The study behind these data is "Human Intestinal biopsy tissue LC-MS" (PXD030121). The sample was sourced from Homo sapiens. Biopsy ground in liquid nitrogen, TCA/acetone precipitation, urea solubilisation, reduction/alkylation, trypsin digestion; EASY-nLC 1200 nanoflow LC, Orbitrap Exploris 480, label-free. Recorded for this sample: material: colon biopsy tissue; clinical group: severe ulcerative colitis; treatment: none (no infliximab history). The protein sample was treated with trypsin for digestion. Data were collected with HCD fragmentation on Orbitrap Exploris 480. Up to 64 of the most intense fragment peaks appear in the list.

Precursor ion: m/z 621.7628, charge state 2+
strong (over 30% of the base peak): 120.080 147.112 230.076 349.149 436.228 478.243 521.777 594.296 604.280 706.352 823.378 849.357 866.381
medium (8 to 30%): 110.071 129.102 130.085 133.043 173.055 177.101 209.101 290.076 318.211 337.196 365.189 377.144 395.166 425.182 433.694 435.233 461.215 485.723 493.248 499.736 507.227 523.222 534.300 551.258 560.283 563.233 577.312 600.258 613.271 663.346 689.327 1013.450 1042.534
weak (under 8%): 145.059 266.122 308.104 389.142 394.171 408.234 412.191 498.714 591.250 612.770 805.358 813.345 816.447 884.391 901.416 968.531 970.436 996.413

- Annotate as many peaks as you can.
  147.112 = y1 | 318.211 = y2 | 478.243 = y3 | 577.312 = y4 | 706.352 = y5 | 866.381 = y6 | 433.694 = y6²⁺ | 1013.450 = y7 | 507.227 = y7²⁺ | 173.055 = b2 | 230.076 = b3 | 377.144 = b4 | 129.102 = y1-H2O | 130.085 = y1-NH3 | 461.215 = y3-NH3 | 560.283 = y4-NH3 | 689.327 = y5-NH3 | 849.357 = y6-NH3 | 425.182 = y6-NH3²⁺ | 498.714 = y7-NH3²⁺ | 145.059 = a2 | 349.149 = a4 | 308.104 = FC[+57.0215] internal | 120.080 = F immonium | 133.043 = C(cam) immonium

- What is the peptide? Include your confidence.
  1) DGGFC[+57.0215]EVC[+57.0215]K[+43.0058]K [90%]

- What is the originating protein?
  Prosaposin (PSAP, P07602), residues 405 to 414.